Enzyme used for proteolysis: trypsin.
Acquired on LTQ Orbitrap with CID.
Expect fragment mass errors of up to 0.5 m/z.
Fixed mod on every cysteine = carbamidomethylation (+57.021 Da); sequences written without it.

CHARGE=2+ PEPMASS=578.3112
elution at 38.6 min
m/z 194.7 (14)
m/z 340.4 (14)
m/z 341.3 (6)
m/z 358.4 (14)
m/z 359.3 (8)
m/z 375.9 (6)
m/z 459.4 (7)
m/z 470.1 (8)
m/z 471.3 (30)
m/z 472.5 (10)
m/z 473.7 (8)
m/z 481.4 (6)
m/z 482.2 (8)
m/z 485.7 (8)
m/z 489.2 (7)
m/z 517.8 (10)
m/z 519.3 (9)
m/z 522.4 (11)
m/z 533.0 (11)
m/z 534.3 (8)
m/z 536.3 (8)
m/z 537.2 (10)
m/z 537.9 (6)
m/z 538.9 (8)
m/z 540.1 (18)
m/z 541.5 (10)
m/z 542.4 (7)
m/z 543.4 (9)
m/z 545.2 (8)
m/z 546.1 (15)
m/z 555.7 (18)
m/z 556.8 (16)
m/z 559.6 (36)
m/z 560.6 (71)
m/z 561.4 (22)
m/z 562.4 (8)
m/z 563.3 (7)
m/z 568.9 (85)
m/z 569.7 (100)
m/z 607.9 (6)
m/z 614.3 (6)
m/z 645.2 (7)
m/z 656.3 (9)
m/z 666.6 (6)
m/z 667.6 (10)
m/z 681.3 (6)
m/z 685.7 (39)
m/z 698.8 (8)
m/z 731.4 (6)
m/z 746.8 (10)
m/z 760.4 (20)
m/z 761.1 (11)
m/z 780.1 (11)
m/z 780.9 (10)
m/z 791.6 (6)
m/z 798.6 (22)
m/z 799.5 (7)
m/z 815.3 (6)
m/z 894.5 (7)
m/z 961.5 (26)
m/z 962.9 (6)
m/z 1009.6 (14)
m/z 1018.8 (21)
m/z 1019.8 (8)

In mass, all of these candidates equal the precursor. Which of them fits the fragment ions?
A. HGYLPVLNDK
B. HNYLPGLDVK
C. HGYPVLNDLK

Best fit: A

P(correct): 0.99
Peak identities: 340.4: b3-H2O, 358.4: b3, 471.3: b4, 481.4: y8^2, 489.2: y4, 569.7: precursor-H2O^2, 667.6: b6, 685.7: y6, 798.6: y7, 799.5: y7 13C, 894.5: b8, 961.5: y8, 1009.6: b9, 1018.8: y9, 1019.8: y9 13C